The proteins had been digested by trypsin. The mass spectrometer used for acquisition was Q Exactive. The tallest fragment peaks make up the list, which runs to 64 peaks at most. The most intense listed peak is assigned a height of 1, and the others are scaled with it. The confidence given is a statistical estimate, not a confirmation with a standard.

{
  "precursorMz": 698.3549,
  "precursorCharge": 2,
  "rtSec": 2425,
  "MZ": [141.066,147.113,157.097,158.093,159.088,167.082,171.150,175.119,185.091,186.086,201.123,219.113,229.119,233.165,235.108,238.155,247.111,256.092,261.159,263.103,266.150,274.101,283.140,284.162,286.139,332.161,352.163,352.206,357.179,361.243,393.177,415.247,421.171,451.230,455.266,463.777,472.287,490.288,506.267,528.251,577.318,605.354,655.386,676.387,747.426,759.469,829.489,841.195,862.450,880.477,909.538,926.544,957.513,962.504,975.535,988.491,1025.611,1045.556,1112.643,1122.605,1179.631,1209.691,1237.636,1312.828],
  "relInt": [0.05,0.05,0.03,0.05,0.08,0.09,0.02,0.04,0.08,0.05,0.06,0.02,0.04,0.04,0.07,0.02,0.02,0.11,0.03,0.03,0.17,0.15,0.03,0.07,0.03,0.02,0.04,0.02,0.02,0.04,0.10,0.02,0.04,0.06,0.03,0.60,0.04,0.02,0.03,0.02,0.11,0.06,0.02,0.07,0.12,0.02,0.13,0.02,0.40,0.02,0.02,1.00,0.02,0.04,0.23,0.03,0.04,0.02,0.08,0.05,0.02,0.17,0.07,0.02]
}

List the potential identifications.
ASDFLDAVSETIK 0.99

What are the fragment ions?
147.11 = y1, 361.24 = y3, 490.29 = y4, 577.32 = y5, 676.39 = y6, 747.43 = y7, 862.45 = y8, 975.54 = y9, 1122.61 = y10, 1237.64 = y11, 274.10 = b3, 421.17 = b4, 957.51 = y9-H2O, 141.07 = b2-H2O, 256.09 = b3-H2O, 393.18 = a4, 286.14 = int DAV

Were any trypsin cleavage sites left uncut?
There are none.

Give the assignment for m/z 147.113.
The peak at m/z 147.113 is y1: the last residue (K), charge 1+.